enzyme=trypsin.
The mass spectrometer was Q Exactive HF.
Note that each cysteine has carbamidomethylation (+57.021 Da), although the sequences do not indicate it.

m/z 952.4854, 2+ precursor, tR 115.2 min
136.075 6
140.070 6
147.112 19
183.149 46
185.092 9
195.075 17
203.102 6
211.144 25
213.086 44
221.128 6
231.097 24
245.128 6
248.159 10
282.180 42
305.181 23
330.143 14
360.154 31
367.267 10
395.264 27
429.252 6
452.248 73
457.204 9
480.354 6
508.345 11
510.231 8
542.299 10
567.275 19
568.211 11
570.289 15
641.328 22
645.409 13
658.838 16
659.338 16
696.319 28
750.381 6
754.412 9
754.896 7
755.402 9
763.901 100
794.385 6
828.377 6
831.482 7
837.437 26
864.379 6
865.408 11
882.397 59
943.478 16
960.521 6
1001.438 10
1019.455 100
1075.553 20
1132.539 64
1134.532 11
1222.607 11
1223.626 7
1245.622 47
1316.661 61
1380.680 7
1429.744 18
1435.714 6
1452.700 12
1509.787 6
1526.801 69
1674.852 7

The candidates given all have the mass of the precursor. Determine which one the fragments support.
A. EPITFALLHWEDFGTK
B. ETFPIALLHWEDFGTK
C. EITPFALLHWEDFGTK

Answer B: ETFPIALLHWEDFGTK.

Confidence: near certain, 99%
Assigned peaks:
mz,ion
1019.455,y8+
763.901,y13++
452.248,y4+
1526.801,y13+
1132.539,y9+
1316.661,y11+
882.397,y7+
1245.622,y10+
183.149,int PI-CO
213.086,b2-H2O+
282.180,int PIA
360.154,b3-H2O+
696.319,y6+
395.264,int PIAL
837.437,y14++
211.144,int PI
231.097,b2+
305.181,y3+
641.328,b6-H2O+
147.112,y1+
567.275,y5+
1429.744,y12+
659.338,b6+
943.478,prec-H2O++
658.838,y11++
570.289,b5-H2O+
645.409,int PIALLH
1452.700,b12+
568.211,int HWED
508.345,int PIALL
248.159,y2+
1001.438,y8-H2O+
754.412,b7-H2O+
755.402,y13-H2O++ 13C
457.204,b4-H2O+
510.231,y8++
754.896,y13-H2O++
203.102,a2+
429.252,int FPIA
864.379,y7-H2O+
245.128,int FP